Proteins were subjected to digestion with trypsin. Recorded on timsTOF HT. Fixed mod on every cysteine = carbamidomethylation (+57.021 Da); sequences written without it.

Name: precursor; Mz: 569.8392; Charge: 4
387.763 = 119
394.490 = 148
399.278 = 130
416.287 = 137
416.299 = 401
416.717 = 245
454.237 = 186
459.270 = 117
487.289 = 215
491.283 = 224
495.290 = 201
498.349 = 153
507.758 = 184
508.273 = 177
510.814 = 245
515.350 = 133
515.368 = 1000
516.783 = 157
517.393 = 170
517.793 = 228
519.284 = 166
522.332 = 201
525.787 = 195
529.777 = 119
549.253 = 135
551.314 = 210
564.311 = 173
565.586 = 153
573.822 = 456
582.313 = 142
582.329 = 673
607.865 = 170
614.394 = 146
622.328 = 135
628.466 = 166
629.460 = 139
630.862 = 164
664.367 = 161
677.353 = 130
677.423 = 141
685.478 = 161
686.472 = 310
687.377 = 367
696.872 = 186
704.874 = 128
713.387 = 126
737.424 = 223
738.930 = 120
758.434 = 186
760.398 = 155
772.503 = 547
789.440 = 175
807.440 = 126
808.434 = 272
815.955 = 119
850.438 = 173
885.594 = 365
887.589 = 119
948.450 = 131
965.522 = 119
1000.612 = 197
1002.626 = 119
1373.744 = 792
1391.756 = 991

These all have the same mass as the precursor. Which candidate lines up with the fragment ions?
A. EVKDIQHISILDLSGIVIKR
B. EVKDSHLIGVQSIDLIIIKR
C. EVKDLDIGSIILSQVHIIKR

Candidate A. A count of matched b and y ions gives 11 for A, 1 for B and 1 for C.

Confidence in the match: firm
Fragment annotation: 399.278 -> y3-NH3, 416.299 -> y3, 416.717 -> b7-H2O++, 454.237 -> b4-H2O, 498.349 -> y4-NH3, 515.368 -> y4, 516.783 -> b9-H2O++, 525.787 -> b9++, 565.586 -> p-NH3++++, 573.822 -> b10-NH3++, 582.329 -> b10++, 685.478 -> y6, 687.377 -> b12-H2O++, 713.387 -> b6, 772.503 -> y7, 815.955 -> b15-H2O++, 850.438 -> b7, 885.594 -> y8, 1000.612 -> y9, 1373.744 -> b12-H2O, 1391.756 -> b12